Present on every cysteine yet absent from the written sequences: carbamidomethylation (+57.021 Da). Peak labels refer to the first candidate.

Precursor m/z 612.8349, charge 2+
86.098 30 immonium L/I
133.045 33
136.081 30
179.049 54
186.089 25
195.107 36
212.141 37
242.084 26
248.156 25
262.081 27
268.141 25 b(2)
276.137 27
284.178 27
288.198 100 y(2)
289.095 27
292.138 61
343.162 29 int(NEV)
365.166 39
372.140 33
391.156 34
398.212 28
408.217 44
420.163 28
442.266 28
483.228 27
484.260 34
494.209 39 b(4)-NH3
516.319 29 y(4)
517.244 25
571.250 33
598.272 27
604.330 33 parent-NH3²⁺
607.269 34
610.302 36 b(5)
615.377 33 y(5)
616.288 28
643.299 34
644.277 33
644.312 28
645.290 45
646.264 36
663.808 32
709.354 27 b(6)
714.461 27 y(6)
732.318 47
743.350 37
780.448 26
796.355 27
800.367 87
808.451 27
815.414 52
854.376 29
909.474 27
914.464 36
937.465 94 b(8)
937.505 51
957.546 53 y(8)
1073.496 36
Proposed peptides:
1. [Gln->pyro-Glu]-QRNEVVVELR: 99%
Modified residues: cyclisation to pyroglutamate on the N-terminus; Calculated monoisotopic mass: 1223.6622 Da; Backbone bonds with an ion: 5 of 9; Protein match: Importin subunit alpha-3 (KPNA4, O00629)

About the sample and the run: Source species: Homo sapiens. The peptides result from digestion with trypsin. What were the spectra measured on? TripleTOF 5600.